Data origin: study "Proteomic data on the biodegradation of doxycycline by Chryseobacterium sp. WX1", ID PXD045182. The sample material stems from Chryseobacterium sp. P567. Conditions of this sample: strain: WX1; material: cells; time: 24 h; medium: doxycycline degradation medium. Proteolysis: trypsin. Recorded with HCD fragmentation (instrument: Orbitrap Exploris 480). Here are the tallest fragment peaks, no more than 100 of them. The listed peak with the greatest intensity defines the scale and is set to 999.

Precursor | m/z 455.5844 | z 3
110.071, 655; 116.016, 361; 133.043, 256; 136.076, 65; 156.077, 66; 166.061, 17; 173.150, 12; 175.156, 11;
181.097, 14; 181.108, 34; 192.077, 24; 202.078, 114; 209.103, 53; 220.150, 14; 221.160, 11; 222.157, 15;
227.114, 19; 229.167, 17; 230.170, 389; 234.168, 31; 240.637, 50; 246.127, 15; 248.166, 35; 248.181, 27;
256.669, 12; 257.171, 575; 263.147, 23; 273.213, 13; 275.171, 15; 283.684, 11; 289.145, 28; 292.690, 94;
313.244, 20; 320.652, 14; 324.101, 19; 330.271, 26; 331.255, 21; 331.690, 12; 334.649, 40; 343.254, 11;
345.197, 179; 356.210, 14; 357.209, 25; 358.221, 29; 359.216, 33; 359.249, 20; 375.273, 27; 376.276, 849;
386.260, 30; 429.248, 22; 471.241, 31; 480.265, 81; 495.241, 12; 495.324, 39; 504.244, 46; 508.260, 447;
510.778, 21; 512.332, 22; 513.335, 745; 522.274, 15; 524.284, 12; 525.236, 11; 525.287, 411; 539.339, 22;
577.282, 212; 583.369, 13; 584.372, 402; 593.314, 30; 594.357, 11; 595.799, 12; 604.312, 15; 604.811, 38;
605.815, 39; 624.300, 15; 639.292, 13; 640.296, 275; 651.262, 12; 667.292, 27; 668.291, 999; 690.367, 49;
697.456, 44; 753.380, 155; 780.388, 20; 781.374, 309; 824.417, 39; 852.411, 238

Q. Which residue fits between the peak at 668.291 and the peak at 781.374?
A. Delta = 113.083; match: leucine or isoleucine (L/I) (residue mass 113.084).

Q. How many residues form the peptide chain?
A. 7 amino acid residues.

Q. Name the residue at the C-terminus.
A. That is lysine (K).

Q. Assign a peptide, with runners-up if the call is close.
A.
* [TMT6plex]-DYC[Carbamidomethyl]IAHK[TMT6plex] (very high, 99%)

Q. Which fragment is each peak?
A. 668.29 -> b3 | 376.28 -> y1 | 513.34 -> y2 | 110.07 -> imm(H) | 257.17 -> y2^2 | 508.26 -> b2 | 584.37 -> y3 | 230.17 -> whole tag | 781.37 -> b4 | 640.30 -> a3 | 133.04 -> imm(C(cam)) | 852.41 -> b5 | 345.20 -> b1 | 753.38 -> a4 | 292.69 -> y3^2 | 480.27 -> a2 | 136.08 -> imm(Y) | 209.10 -> internal-AH | 697.46 -> y4 | 824.42 -> a5 | 495.32 -> y2-H2O | 181.11 -> internal-AH-CO | 429.25 -> y5^2 | 510.78 -> y6^2 | 359.25 -> y1-NH3 | 324.10 -> internal-YC[Carbamidomethyl] | 495.24 -> b6^2

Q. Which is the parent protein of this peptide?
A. Acetyl-coenzyme A carboxylase carboxyl transferase subunit beta (accD, A0A411DRY6, Chryseobacterium indologenes), residues 150 to 156.

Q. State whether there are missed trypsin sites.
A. Count: 0.

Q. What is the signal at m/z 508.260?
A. That peak, m/z 508.260, is b2: the first 2 residues (DY), charge 1+.